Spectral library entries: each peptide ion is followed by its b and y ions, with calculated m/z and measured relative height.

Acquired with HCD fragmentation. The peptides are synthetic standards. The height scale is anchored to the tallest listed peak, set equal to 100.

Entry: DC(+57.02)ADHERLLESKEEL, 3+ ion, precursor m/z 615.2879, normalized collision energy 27
(132.102,19) "y1"
(261.145,7) "y2"
(276.065,36) "b2"
(347.102,9) "b3"
(442.669,17) "b7^2"
(462.129,7) "b4"
(499.211,16) "b8^2"
(555.753,19) "b9^2"
(558.817,24) "y9^2"
(599.188,5) "b5"
(605.314,9) "y5"
(620.275,26) "b10^2"
(623.338,16) "y10^2"
(663.791,16) "b11^2"
(691.867,38) "y11^2"
(727.838,28) "b12^2"
(734.357,14) "y6"
(749.381,40) "y12^2"
(784.899,100) "y13^2"
(792.360,28) "b13^2"
(847.441,7) "y7"
(856.881,19) "b14^2"

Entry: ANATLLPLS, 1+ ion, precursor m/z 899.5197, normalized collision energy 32
(186.087,29) "b2"
(219.134,10) "y2"
(257.124,27) "b3"
(316.187,100) "y3"
(358.172,33) "b4"
(429.271,38) "y4"
(471.256,56) "b5"
(584.340,41) "b6"

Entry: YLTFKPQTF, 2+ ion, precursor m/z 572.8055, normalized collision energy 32
(166.086,22) "y1"
(267.134,15) "y2"
(277.155,34) "b2"
(378.202,7) "b3"
(395.193,3) "y3"
(492.245,100) "y4"
(620.340,27) "y5"
(767.409,18) "y6"
(868.456,63) "y7"
(981.540,10) "y8"

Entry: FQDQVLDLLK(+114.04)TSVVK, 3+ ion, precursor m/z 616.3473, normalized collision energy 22
(147.113,13) "y1"
(246.181,9) "y2"
(276.134,32) "b2"
(345.250,5) "y3"
(388.237,9) "y6^2"
(432.282,12) "y4"
(444.779,13) "y7^2"
(501.321,24) "y8^2"
(519.220,5) "b4"
(533.329,31) "y5"
(558.835,9) "y9^2"
(615.377,12) "y10^2"
(618.288,18) "b5"
(657.856,8) "b10^2"
(664.911,4) "y11^2"
(708.380,5) "b11^2"
(728.940,6) "y12^2"
(731.372,10) "b6"
(775.467,41) "y6"
(786.454,100) "y13^2"
(801.430,3) "b13^2"
(846.399,27) "b7"
(850.483,11) "y14^2"
(850.965,35) "b14^2"
(888.551,17) "y7"
(959.483,24) "b8"
(1072.567,15) "b9"
(1116.662,7) "y9"
(1229.746,4) "y10"

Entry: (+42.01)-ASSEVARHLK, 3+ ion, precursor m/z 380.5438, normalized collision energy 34
(147.113,100) "y1"
(201.087,11) "b2"
(260.197,50) "y2"
(312.701,7) "y5^2"
(362.235,49) "y6^2"
(397.256,23) "y3"
(426.756,41) "y7^2"
(470.272,80) "y8^2"
(513.788,98) "y9^2"
(553.357,18) "y4"
(624.394,100) "y5"
(723.462,85) "y6"
(852.505,53) "y7"

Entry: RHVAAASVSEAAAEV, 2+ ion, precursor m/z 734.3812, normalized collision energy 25
(247.129,8) "y2"
(294.167,1) "b2"
(318.166,7) "y3"
(389.203,4) "y4"
(393.236,3) "b3"
(440.243,3) "b9^2"
(460.240,3) "y5"
(464.273,3) "b4"
(504.765,24) "b10^2"
(535.310,4) "b5"
(540.283,82) "b11^2"
(575.802,100) "b12^2"
(589.283,1) "y6"
(606.347,6) "b6"
(611.320,68) "b13^2"
(675.842,76) "b14^2"
(693.379,4) "b7"
(792.448,12) "b8"
(879.480,4) "b9"
(1008.522,9) "b10"
(1079.559,11) "b11"
(1150.596,17) "b12"
(1221.633,15) "b13"

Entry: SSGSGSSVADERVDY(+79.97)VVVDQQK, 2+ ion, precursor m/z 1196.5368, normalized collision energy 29
(147.113,7) "y1"
(275.171,25) "y2"
(403.230,51) "y3"
(463.178,3) "b6"
(518.257,100) "y4"
(550.210,3) "b7"
(617.325,51) "y5"
(649.279,6) "b8"
(716.394,28) "y6"
(720.316,4) "b9"
(779.369,7) "y12^2"
(789.309,8) "b15^2"
(815.462,6) "y7"
(835.343,23) "b10"
(838.844,8) "b16^2"
(872.401,5) "y14^2"
(888.378,6) "b17^2"
(964.385,3) "b11"
(965.451,2) "y16^2"
(1008.967,3) "y17^2"
(1037.478,3) "y18^2"
(1058.492,15) "y8"
(1109.505,3) "y20^2"
(1120.487,7) "b12"
(1173.519,10) "y9"
(1219.555,5) "b13"
(1334.582,13) "b14"
(1557.731,5) "y12"
(1676.680,3) "b16"

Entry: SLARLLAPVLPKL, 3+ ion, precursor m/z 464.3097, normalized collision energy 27
(132.102,4) "y1"
(201.123,8) "b2"
(260.197,6) "y2"
(271.176,3) "b5^2"
(327.719,6) "b6^2"
(333.731,100) "y6^2"
(357.250,57) "y3"
(363.237,6) "b7^2"
(369.250,5) "y7^2"
(411.763,9) "b8^2"
(428.262,5) "b4"
(470.334,28) "y4"
(541.346,12) "b5"
(569.402,13) "y5"
(595.903,30) "y11^2"
(652.445,1) "y12^2"
(654.430,26) "b6"
(666.455,41) "y6"
(725.467,75) "b7"
(737.492,6) "y7"
(921.588,5) "b9"

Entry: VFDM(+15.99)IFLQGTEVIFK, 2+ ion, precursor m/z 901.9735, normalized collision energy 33
(147.113,19) "y1"
(247.144,17) "b2"
(294.181,61) "y2"
(362.171,77) "b3"
(407.265,41) "y3"
(506.334,26) "y4"
(509.206,64) "b4"
(622.291,23) "b5"
(635.376,12) "y5"
(736.424,12) "y6"
(769.359,14) "b6"
(793.445,81) "y7"
(882.443,6) "b7"
(921.504,47) "y8"
(1010.502,4) "b8"
(1034.588,72) "y9"
(1181.656,100) "y10"
(1294.741,25) "y11"
(1441.776,4) "y12"
(1556.803,5) "y13"

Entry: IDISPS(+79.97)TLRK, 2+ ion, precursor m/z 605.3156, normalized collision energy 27
(147.113,35) "y1"
(229.118,84) "b2"
(303.214,7) "y2"
(342.202,76) "b3"
(342.676,4) "y5^2"
(391.202,46) "y6^2"
(429.234,57) "b4"
(434.718,41) "y7^2"
(491.260,80) "y8^2"
(517.346,16) "y4"
(548.774,45) "y9^2"
(781.397,100) "y6"
(868.429,79) "y7"
(981.513,37) "y8"
(1063.518,7) "b9"
(1096.540,17) "y9"

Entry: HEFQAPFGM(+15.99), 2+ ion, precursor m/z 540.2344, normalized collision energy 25
(166.053,52) "y1"
(223.075,69) "y2"
(267.109,11) "b2"
(307.140,2) "b5^2"
(355.666,7) "b6^2"
(370.143,13) "y3"
(414.177,5) "b3"
(429.201,2) "b7^2"
(457.711,5) "b8^2"
(467.196,92) "y4"
(538.233,19) "y5"
(542.236,24) "b4"
(613.273,100) "b5"
(710.326,8) "b6"
(813.360,2) "y7"
(857.394,56) "b7"
(914.416,31) "b8"